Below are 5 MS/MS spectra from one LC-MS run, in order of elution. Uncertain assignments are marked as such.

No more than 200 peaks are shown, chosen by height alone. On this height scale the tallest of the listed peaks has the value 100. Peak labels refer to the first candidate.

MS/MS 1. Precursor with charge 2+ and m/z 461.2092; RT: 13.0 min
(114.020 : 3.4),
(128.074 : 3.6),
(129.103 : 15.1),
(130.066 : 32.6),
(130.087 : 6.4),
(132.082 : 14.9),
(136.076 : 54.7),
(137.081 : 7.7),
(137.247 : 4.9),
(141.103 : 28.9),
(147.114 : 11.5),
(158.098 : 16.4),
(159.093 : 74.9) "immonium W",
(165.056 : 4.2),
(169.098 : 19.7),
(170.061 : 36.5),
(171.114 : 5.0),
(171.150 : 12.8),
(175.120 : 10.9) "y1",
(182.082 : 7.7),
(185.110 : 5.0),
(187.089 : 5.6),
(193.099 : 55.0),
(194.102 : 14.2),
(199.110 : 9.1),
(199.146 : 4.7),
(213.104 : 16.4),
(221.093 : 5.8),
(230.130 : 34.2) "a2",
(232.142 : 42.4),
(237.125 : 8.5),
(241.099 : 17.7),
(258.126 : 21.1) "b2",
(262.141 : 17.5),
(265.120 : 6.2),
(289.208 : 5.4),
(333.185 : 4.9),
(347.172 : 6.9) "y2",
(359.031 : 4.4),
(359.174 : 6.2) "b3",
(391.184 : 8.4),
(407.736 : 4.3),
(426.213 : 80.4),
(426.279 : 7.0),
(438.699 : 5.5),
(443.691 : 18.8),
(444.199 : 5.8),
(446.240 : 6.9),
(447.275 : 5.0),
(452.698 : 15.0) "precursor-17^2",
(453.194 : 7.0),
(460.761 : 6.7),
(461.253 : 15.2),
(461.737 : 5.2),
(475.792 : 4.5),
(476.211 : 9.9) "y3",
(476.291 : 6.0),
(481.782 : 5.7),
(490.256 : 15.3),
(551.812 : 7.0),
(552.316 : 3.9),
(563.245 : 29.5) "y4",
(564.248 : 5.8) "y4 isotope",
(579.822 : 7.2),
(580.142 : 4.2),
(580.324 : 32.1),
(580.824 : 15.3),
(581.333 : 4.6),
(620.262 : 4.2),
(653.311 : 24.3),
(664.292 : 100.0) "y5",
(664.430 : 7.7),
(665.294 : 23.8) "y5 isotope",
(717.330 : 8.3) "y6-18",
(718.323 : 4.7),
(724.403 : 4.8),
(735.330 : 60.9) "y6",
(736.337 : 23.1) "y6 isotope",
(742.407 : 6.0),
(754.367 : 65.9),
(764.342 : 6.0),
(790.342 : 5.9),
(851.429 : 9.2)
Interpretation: WATSED(cam)R [uncertain, 60%] or WATSE(cam)DR [outside chance, 10%]
Localization is not certain.

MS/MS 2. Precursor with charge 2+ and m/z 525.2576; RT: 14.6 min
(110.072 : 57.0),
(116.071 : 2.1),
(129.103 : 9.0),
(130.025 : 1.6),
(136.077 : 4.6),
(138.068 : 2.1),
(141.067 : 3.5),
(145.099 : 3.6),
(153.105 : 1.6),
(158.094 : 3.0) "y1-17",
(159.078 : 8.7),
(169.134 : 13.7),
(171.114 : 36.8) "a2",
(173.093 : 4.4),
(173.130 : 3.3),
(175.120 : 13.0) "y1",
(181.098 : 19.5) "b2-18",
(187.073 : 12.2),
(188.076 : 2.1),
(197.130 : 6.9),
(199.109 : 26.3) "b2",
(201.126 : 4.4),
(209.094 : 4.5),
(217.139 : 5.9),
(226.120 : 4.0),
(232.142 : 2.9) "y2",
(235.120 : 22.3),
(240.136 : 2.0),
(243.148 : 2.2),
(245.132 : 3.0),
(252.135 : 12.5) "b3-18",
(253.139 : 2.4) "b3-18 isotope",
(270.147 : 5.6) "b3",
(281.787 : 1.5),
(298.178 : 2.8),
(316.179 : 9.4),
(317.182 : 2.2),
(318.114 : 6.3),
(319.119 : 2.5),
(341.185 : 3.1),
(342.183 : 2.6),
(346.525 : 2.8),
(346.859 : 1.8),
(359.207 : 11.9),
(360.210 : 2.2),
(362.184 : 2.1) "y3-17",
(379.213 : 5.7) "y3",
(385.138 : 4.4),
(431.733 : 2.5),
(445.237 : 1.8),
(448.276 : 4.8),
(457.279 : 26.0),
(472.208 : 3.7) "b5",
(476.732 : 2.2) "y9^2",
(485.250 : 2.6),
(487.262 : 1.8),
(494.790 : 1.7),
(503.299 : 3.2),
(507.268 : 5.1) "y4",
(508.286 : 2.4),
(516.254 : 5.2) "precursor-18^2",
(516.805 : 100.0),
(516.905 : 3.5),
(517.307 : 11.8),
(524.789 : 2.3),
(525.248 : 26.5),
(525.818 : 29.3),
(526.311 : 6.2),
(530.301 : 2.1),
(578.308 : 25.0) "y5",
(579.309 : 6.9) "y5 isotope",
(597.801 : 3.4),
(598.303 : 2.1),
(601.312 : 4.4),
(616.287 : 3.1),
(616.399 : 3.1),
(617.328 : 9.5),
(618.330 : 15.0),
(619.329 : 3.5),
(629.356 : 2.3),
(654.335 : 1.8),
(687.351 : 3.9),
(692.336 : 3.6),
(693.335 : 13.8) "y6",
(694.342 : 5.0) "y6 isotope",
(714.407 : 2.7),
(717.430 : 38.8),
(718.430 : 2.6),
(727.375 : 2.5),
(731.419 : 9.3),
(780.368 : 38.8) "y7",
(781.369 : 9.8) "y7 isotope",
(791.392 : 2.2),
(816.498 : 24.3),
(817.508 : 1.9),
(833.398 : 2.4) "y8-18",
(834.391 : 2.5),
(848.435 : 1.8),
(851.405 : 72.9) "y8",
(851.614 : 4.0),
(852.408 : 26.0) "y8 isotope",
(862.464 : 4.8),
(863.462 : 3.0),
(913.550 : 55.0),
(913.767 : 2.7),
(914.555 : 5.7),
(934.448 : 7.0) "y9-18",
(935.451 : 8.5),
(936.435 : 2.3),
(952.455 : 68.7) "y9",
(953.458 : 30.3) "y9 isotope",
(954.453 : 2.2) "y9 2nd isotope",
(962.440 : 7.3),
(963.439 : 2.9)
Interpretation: PTASDAQFGR [secure, 99%]
Formula: C44H68N14O16 | Protein: ATP synthase subunit c (atpE, A0A1I3WBM8) | Position in protein: 40-49 | Residues whose order the peaks leave open: none

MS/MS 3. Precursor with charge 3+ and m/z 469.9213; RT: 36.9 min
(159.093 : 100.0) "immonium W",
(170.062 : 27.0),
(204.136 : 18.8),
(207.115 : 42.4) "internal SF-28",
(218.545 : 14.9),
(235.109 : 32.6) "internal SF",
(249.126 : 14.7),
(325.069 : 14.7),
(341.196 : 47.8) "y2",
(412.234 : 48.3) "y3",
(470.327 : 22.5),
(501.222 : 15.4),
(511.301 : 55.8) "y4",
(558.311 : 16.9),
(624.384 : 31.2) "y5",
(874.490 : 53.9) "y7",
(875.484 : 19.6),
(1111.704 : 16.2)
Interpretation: WSFLSYLVAH(cam)K [uncertain, 40%] or WSFLSYLVAHK(cam) [outside chance, 35%]
Localization is not certain.

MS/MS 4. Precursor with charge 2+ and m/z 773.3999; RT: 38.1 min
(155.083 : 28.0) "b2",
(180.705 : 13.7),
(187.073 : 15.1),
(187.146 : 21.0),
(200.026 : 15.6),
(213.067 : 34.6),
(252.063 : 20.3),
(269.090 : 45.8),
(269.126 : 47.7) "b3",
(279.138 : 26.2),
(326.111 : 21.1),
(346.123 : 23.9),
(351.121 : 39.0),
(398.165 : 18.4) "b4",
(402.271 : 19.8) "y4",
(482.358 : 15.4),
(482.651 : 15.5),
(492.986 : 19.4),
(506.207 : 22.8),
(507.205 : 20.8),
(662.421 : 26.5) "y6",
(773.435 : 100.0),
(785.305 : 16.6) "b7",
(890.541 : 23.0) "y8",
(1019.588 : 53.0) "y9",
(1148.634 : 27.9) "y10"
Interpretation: PGNEEEEVLFAAIK [secure, 99%]
Formula: C69H108N16O24 | Protein: Adenosylhomocysteinase (ahcY, A0A1I3XGZ6) | Position in protein: 158-171 | Residues whose order the peaks leave open: P1-G2, L9-F10, A11-K14

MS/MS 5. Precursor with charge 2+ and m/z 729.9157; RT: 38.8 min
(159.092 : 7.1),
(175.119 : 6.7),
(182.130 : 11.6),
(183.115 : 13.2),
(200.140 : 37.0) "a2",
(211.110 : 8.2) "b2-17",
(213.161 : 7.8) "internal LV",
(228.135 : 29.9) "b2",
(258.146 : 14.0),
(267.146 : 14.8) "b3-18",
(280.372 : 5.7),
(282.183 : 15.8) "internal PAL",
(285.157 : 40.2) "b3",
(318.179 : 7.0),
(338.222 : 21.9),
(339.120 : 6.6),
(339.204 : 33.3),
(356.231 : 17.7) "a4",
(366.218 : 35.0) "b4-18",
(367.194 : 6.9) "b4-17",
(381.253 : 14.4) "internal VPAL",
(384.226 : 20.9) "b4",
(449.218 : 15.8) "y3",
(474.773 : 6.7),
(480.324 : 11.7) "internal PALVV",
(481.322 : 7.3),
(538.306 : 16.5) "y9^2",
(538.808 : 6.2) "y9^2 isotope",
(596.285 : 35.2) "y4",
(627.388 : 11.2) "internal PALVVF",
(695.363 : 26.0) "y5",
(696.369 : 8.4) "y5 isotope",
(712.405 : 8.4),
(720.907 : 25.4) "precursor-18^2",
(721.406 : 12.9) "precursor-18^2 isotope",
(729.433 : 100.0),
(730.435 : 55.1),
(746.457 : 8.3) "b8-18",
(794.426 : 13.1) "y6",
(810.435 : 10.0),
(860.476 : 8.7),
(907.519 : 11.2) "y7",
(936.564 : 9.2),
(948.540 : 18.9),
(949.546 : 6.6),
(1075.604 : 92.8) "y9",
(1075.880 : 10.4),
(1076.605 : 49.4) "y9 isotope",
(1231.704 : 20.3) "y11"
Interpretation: QVGVPALVVFM(cam)NK [uncertain, 40%] or QVGVPALVVFMNK(cam) [outside chance, 25%]
Localization is not certain.

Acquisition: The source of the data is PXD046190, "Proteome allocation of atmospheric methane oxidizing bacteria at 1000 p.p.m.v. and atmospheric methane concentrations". Species listed for the study: Methylocystis rosea SV97 and Methylocapsa palsarum. Experimental condition: strain: MG08; material: cells from filter culture. Proteolytic enzyme: trypsin. For these measurements the instrument was Orbitrap Exploris 480 and fragmentation was done by HCD.